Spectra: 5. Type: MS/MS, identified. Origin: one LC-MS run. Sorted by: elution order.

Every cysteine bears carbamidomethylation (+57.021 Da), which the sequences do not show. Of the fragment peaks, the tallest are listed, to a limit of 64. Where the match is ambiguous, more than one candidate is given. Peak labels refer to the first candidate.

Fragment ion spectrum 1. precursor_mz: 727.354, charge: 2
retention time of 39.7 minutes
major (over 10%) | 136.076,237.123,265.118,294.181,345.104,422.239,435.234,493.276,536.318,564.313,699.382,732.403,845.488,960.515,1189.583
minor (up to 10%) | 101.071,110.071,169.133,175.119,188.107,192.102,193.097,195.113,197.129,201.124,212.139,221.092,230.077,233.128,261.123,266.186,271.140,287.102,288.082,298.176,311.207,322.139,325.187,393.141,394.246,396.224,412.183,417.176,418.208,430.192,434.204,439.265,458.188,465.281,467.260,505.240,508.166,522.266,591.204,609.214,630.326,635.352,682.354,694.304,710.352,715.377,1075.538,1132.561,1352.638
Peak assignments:
- y1+ +R, 175.12
- y3+ +PY, 435.23
- y4+ +S, 522.27
- y5+ +L, 635.35
- y6+ +P, 732.40
- y7+ +I, 845.49
- y8+ +D, 960.52
- y9+ +D, 1075.54
- y10+ +G, 1132.56
- y11+ +G, 1189.58
- y12+ +Y, 1352.64
- b2+ +TY, 265.12
- b3+ +G, 322.14
- b6+ +GDD, 609.21
- y3-NH3+, 418.21
- y4-NH3+, 505.24
- y6-NH3+, 715.38
- b6-H2O+, 591.20
- a2+, 237.12
- internal-YG-CO, 193.10
- internal-LS, 201.12
- internal-YG, 221.09
- internal-GGD, 230.08
- internal-PY-CO, 233.13
- internal-PY, 261.12
- internal-GDD, 288.08
- internal-PLS, 298.18
- internal-GGDD, 345.10
- internal-YGGD, 393.14
- Y immonium, 136.08
Peptide: TYGGDDIPLSPYR 0.99

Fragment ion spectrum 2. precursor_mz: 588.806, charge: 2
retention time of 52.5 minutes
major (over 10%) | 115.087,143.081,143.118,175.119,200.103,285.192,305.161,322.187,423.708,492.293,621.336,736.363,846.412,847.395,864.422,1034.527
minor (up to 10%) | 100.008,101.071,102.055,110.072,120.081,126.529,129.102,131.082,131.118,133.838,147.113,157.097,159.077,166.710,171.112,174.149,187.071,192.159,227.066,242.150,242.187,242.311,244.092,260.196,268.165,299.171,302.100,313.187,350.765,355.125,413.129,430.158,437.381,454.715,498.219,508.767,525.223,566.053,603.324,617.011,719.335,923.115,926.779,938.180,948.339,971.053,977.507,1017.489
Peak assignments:
- y1+ +R, 175.12
- y2+ +F, 322.19
- y4+ +GI, 492.29
- y5+ +E, 621.34
- y6+ +D, 736.36
- y7+ +Q, 864.42
- y8+ +I, 977.51
- y9+ +G, 1034.53
- b1+ +(+43.01)-V, 143.08
- b2+ +G, 200.10
- b3+ +I, 313.19
- y2-NH3+, 305.16
- y5-H2O+, 603.32
- y6-NH3+, 719.34
- y7-H2O+, 846.41
- y7-NH3+, 847.40
- y7-H2O++, 423.71
- a1+, 115.09
- a3+, 285.19
- internal-GI-CO, 143.12
- internal-EG-CO, 159.08
- internal-GI, 171.11
- internal-EG, 187.07
- internal-IQ, 242.15
- internal-QD, 244.09
- internal-GIQ, 299.17
- internal-DEG, 302.10
- internal-QDEG, 430.16
- Q immonium, 101.07
- E immonium, 102.06
- F immonium, 120.08
Peptide: (+43.01)-VGIQDEGIFR 0.99

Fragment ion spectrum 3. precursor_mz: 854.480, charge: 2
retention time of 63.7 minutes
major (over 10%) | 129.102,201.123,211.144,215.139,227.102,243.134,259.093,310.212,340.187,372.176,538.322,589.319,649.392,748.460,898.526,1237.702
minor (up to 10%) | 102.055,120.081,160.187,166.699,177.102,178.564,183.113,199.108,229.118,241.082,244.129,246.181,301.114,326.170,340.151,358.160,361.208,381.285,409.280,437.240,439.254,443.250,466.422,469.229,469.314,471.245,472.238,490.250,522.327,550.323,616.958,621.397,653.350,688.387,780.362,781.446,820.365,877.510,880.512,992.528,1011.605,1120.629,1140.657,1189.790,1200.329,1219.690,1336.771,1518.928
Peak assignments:
- y2+ +KV, 246.18
- y3+ +D, 361.21
- y4+ +E, 490.25
- y5+ +V, 589.32
- y6+ +V, 688.39
- y8+ +PL, 898.53
- y9+ +L, 1011.61
- y10+ +E, 1140.66
- y11+ +P, 1237.70
- y12+ +V, 1336.77
- b2+ +IE, 243.13
- b3+ +E, 372.18
- b4+ +V, 471.25
- y4-H2O+, 472.24
- y8-H2O+, 880.51
- y11-H2O+, 1219.69
- a2+, 215.14
- a4+, 443.25
- internal-PE-CO, 199.11
- internal-EV-CO, 201.12
- internal-LP, 211.14
- internal-PE, 227.10
- internal-EV, 229.12
- internal-EE-H2O, 241.08
- internal-DK, 244.13
- internal-EE, 259.09
- internal-PLV, 310.21
- internal-EVP, 326.17
- internal-EEV-H2O, 340.15
- internal-PEL, 340.19
- internal-EEV, 358.16
- internal-PLVV, 409.28
- internal-PELP, 437.24
- internal-VPEL, 439.25
- internal-PLVVE, 538.32
- internal-PELPL, 550.32
- internal-PELPLV, 649.39
- internal-PLVVED, 653.35
- E immonium, 102.06
Peptide: IEEVPELPLVVEDKV 0.99

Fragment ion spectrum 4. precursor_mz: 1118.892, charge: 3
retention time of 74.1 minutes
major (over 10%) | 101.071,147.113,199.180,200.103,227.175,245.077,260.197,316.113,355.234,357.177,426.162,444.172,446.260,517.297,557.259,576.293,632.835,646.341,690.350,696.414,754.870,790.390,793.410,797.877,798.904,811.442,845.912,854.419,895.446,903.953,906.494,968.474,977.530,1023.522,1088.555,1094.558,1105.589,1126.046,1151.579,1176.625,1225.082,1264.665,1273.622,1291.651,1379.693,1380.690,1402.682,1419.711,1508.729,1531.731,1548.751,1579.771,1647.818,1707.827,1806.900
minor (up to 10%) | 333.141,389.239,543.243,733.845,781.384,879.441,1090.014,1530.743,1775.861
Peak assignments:
- y1+ +K, 147.11
- y2+ +L, 260.20
- y3+ +E, 389.24
- y4+ +G, 446.26
- y5+ +A, 517.30
- y6+ +Q(+0.98), 646.34
- y7+ +F, 793.41
- y8+ +L, 906.49
- y9+ +A, 977.53
- y10+ +Q, 1105.59
- y11+ +A, 1176.63
- y12+ +D, 1291.65
- y13+ +Q, 1419.71
- y14+ +E, 1548.75
- y15+ +V, 1647.82
- b2+ +LL, 227.18
- b3+ +Q, 355.23
- b6+ +ANR, 696.41
- b7+ +D, 811.44
- b9+ +PD, 1023.52
- b10+ +A, 1094.56
- b11+ +G, 1151.58
- b11++, 576.29
- b12+ +I, 1264.67
- b12++, 632.84
- b13+ +D, 1379.69
- b13++, 690.35
- b14+ +E, 1508.73
- b14++, 754.87
- b15+ +A, 1579.77
- b15++, 790.39
- b16+ +Q, 1707.83
- b16++, 854.42
- b17+ +V, 1806.90
- b17++, 903.95
- b18++ +E, 968.47
- b20++ +QD, 1090.01
- b23++ +AQA, 1225.08
- y10-NH3+, 1088.56
- y13-NH3+, 1402.68
- y14-H2O+, 1530.74
- y14-NH3+, 1531.73
- y16-H2O++, 879.44
- b15-H2O++, 781.38
- b16-NH3++, 845.91
- b17-NH3++, 895.45
- a2+, 199.18
- internal-QA, 200.10
- internal-DE, 245.08
- internal-DEA, 316.11
- internal-QVE, 357.18
- internal-DEAQ, 444.17
- Q immonium, 101.07
- b13+ isotope, 1380.69
Peptide: LLQANRDPDAGIDEAQVEQDAQALFQ(+0.98)AGELK 0.99

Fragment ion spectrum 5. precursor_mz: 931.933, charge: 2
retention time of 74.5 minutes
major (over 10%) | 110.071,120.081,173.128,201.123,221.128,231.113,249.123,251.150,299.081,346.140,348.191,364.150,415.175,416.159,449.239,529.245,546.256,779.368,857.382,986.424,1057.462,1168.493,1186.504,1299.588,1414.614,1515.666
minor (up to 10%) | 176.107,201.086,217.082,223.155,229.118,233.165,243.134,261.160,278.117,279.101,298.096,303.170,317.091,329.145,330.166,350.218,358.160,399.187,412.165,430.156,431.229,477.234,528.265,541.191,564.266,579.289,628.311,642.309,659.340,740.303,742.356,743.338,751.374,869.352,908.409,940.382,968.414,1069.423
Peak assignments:
- y2+ +CV, 278.12
- y3+ +H, 415.18
- y4+ +L, 528.27
- y6+ +DV, 742.36
- y7+ +N(+0.98), 857.38
- y8+ +E, 986.42
- y9+ +A, 1057.46
- y10+ +E, 1186.50
- y11+ +L, 1299.59
- y12+ +D, 1414.61
- y13+ +T, 1515.67
- b2+ +SL, 201.12
- b3+ +F, 348.19
- b4+ +T, 449.24
- b5+ +D, 564.27
- y8-H2O+, 968.41
- y10-H2O+, 1168.49
- b4-H2O+, 431.23
- b5-H2O+, 546.26
- b6-H2O+, 659.34
- a2+, 173.13
- internal-EA, 201.09
- internal-TD, 217.08
- internal-FT-CO, 221.13
- internal-LH-CO, 223.16
- internal-DL, 229.12
- internal-FT-H2O, 231.11
- internal-LF-CO, 233.17
- internal-LE, 243.13
- internal-FT, 249.12
- internal-LH, 251.15
- internal-LF, 261.16
- internal-HC, 298.10
- internal-TDL, 330.17
- internal-FTD-H2O, 346.14
- internal-VLH, 350.22
- internal-DLE, 358.16
- internal-FTD, 364.15
- internal-LFTD, 477.23
- H immonium, 110.07
- F immonium, 120.08
Peptide: SLFTDLEAEN(+0.98)DVLHCV 0.99

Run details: Species of origin: Homo sapiens. Conditions of this sample: clinical group: histologically normal; time: adult; material: lung; extract: basic reversed-phase peptide fractionation; method: basic reversed-phase fractionation, LTQ Orbitrap Velos; fraction: 04. Fragmented using HCD.